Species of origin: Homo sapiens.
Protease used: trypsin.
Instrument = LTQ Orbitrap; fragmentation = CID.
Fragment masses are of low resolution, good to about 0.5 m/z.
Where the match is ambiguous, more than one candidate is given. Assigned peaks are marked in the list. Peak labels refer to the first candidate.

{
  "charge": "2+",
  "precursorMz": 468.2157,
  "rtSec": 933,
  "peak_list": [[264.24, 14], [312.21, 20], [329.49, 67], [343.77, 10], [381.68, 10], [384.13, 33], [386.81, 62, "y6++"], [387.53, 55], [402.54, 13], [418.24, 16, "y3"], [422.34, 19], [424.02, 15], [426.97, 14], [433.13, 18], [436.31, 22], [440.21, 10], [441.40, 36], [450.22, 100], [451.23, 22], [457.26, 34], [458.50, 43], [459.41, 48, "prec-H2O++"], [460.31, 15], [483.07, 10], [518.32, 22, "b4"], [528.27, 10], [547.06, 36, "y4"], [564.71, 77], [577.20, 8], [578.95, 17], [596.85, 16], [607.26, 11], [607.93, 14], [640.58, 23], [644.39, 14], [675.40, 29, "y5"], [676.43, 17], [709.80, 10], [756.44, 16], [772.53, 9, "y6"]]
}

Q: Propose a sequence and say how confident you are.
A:
1. YPQEQDR | high

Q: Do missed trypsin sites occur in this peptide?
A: No missed sites.

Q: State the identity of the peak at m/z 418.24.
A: The annotation at m/z 418.24 is y3, which stands for the last 3 residues (QDR), charge 1+.

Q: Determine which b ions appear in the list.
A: b4.